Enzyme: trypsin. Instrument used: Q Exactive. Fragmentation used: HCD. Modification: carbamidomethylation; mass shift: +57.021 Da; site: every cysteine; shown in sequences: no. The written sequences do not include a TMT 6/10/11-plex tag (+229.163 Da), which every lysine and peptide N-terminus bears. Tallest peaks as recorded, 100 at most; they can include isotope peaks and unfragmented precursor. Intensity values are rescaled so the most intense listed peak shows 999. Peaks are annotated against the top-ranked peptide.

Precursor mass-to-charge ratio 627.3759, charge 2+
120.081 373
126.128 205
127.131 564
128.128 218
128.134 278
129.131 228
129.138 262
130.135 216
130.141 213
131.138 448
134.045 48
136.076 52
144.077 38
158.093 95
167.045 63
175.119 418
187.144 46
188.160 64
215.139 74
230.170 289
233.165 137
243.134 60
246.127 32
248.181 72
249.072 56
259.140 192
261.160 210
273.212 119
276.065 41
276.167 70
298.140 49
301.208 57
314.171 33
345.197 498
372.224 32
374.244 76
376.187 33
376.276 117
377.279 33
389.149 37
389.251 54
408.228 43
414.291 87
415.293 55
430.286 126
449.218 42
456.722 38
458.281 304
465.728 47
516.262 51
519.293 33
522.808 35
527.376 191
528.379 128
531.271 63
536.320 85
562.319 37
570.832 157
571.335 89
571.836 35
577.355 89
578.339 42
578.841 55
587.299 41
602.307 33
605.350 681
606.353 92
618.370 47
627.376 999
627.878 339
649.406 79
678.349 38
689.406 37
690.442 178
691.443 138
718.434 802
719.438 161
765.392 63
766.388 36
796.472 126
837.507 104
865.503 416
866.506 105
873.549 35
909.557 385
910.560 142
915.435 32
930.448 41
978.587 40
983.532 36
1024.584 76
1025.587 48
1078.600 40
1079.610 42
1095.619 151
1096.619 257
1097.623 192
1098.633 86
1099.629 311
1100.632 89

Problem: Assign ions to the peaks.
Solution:
ion	m/z
y1	175.12
y2	276.17
y3	389.25
y4	536.32
y5	649.41
y6	796.47
y7	909.56
b1	345.20
b2	458.28
b3	605.35
b4	718.43
b5	865.50
b6	978.59
y1-NH3	158.09
y2-NH3	259.14
y3-NH3	372.22
y4-NH3	519.29
a2	430.29
a3	577.36
a4	690.44
a5	837.51
precursor-H2O 2+	618.37
precursor 2+	627.38
int IT-CO	187.14
int IT	215.14
int IF-CO	233.17
int IF	261.16
int IFL	374.24
int FLF	408.23
imm F	120.08
whole tag	230.17
reporter	126.13
reporter	127.13
reporter	128.13
reporter	128.13
reporter	129.13
reporter	129.14
reporter	130.14
reporter	130.14
reporter	131.14
b3 isotope	606.35
precursor 2+ isotope	627.88
a4 isotope	691.44
b4 isotope	719.44
b5 isotope	866.51
y7 isotope	910.56

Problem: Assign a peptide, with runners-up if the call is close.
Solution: DIFLFITR (prob. 0.99)

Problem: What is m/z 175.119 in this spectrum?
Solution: Identity of m/z 175.119: y1 - the last residue (R), charge 1+.

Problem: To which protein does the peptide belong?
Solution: Sister chromatid cohesion protein PDS5 homolog A (PDS5A, Q29RF7), residues 115 to 122.

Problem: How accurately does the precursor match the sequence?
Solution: The theoretical m/z is 627.3764, which gives an error of -0.8 ppm.